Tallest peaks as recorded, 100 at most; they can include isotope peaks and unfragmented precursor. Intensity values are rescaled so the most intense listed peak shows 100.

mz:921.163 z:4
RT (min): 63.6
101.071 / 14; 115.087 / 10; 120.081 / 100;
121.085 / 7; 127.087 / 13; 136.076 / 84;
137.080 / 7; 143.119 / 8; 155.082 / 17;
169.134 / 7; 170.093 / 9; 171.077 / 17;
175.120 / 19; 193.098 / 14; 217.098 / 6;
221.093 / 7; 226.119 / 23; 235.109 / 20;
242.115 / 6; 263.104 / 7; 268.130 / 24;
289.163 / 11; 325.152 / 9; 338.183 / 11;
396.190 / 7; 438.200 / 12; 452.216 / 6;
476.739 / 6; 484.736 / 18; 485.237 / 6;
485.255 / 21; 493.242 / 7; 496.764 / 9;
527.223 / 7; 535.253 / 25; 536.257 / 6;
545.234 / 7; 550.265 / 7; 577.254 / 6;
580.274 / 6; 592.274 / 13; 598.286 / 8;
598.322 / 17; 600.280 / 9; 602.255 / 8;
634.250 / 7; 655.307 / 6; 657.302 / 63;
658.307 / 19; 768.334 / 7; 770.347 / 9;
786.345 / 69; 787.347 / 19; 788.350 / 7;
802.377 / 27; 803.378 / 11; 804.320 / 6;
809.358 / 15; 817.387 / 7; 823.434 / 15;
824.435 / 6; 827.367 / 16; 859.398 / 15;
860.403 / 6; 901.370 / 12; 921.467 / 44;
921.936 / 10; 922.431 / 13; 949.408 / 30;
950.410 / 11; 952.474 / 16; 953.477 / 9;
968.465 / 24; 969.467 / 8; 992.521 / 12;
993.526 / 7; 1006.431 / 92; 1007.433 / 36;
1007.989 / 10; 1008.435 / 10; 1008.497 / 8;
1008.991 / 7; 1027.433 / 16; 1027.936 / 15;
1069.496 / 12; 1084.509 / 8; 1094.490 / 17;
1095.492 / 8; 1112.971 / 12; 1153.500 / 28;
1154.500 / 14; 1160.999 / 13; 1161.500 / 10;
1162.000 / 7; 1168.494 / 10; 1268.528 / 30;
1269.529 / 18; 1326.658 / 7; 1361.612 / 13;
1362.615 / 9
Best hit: GSQGSQGPAGPP[+15.9949]GPP[+15.9949]GP[+15.9949]PGPP[+15.9949]GPSGGGYDFGYEGDFYR (outside chance, 20%); GSQGSQGPAGP[+15.9949]PGPP[+15.9949]GPP[+15.9949]GPP[+15.9949]GPSGGGYDFGYEGDFYR (outside chance, 20%)
Neutral mass: 3680.623 Da
Fragment assignments, assuming the first: 101.071 Imm-Q, 120.081 Imm-F, 121.085 Imm-F 13C, 127.087 GP-CO internal, 136.076 Imm-Y, 137.080 Imm-Y 13C, 155.082 GP internal, 171.077 P[+15.9949]G internal, 175.120 y1, 193.098 GY-CO internal, 221.093 GY internal, 226.119 GPA internal, 235.109 DF-CO internal, 242.115 GPS internal, 263.104 DF internal, 268.130 GPP[+15.9949] internal, 325.152 GPP[+15.9949]G internal, 338.183 y2, 438.200 P[+15.9949]GPP[+15.9949]G internal, 452.216 PP[+15.9949]GPS internal, 485.255 y3, 493.242 PAGPP[+15.9949]G internal, 527.223 b6-H2O, 535.253 PP[+15.9949]GPP[+15.9949]G internal, 536.257 PP[+15.9949]GPP[+15.9949]G internal 13C, 545.234 b6, 577.254 y9++, 600.280 y4, 602.255 b7, 657.302 y5, 658.307 y5 13C, 768.334 y6-H2O, 770.347 b9, 786.345 y6, 787.347 y6 13C, 788.350 y6 13C2, 809.358 b10-H2O, 827.367 b10, 949.408 y7, 950.410 y7 13C, 1006.431 y8, 1007.433 y8 13C, 1008.435 y8 13C2, 1027.433 y19++, 1027.936 y19++ 13C, 1094.490 b13, 1095.492 b13 13C, 1153.500 y9, 1154.500 y9 13C, 1160.999 y22++, 1161.500 y22++ 13C, 1162.000 y22++ 13C2, 1268.528 y10, 1269.529 y10 13C, 1361.612 b16, 1362.615 b16 13C

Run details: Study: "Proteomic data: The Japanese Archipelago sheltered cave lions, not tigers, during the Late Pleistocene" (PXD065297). Recorded for this sample: organism: Panthera leo; material: bone; setting: modern museum specimen; extract: ammonium bicarbonate extraction, trypsin digestion. Digestion protease: trypsin. The spectra come from Orbitrap Exploris 480, and fragmentation was by HCD.